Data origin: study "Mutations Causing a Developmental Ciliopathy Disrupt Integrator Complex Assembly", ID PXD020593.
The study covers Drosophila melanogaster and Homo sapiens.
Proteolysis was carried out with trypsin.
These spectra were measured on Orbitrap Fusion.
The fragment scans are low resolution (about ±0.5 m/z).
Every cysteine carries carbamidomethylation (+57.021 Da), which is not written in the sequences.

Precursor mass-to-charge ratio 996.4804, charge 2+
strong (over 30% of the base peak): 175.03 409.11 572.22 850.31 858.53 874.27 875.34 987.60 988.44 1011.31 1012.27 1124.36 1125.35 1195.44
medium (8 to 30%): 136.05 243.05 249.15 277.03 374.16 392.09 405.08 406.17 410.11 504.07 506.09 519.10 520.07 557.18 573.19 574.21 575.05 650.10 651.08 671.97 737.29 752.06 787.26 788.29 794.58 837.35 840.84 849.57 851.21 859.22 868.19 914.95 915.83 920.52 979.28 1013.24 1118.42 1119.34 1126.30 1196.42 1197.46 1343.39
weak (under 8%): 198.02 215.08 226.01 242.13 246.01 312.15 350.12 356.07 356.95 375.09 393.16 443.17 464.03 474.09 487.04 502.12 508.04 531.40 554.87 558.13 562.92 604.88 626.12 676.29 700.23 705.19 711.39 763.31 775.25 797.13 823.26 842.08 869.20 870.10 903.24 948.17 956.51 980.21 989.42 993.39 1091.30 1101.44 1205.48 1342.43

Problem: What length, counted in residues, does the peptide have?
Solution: 16 amino acid residues.

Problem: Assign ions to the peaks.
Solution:
ion	m/z
y1	175.03
y2	312.15
y3	409.11
y4	572.22
y5	700.23
y6	787.26
y7	874.27
y8	1011.31
y8^2	506.09
y9	1124.36
y10	1195.44
y11	1342.43
y11^2	671.97
y12^2	737.29
y14^2	858.53
y15^2	914.95
b2	277.03
b3	405.08
b4	519.10
b5	650.10
b6	797.13
b7	868.19
b9	1118.42
b10	1205.48
b14^2	840.84
y3-NH3	392.09
y8-H2O	993.39
b4-NH3	502.12
b7-H2O	850.31
b9-NH3	1101.44
a2	249.15
p-H2O^2	987.60
p-NH3^2	988.44
y3 M+1	410.11
b4 M+1	520.07
y4 M+1	573.19
b5 M+1	651.08
y6 M+1	788.29
b7 M+1	869.20
y7 M+1	875.34
y8 M+1	1012.27
b9 M+1	1119.34
y9 M+1	1125.35
y10 M+1	1196.42

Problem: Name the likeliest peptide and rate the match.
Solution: YLQNMFALHSSQYPHR
Probability correct: 99%
Other candidates: -

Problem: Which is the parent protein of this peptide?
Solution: Large ribosomal subunit protein eL6 (RpL6, Q9V9W3, Drosophila melanogaster), residues 244 to 259.

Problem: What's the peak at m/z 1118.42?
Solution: You are looking at b9 at m/z 1118.42, which corresponds to the first 9 residues (YLQNMFALH), charge 1+.